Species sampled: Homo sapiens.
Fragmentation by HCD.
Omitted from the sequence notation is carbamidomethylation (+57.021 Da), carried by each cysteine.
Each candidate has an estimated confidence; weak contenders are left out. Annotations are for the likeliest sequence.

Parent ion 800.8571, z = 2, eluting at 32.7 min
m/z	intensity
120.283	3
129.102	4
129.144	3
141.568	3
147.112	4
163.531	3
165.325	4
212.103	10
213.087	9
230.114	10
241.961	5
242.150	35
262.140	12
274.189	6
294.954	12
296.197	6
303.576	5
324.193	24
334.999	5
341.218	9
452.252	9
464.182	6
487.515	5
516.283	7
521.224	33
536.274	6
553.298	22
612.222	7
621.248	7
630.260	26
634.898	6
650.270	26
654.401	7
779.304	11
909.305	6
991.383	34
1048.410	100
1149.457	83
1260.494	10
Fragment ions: 147.112 y1 +K, 262.140 y2 +D, 521.224 y5 +GSD, 650.270 y6 +E, 779.304 y7 +E, 991.383 y9 +PD, 1048.410 y10 +G, 1149.457 y11 +T, 324.193 b3 +[Gln->pyro-Glu]-QVI, 452.252 b4 +Q, 553.298 b5 +T, 129.102 y1-H2O, 1260.494 y12-NH3, 630.260 y12-H2O²⁺, 536.274 b5-NH3, 296.197 a3, 212.103 int QT-H2O, 213.087 int PD, 230.114 int QT, 242.150 int IQ, 341.218 int VIQ
Match: [Gln->pyro-Glu]-QVIQTGPDEEGSDDK, probability 0.99
Molecular formula: C65H101N17O30
Monoisotopic mass: 1599.6900 Da
Precursor mass error: +6.0 ppm
Explained intensity: 83%
Cleavages seen: 9 of 14
Protein's organism: Homo sapiens
Precursor neutral mass: 1599.700 Da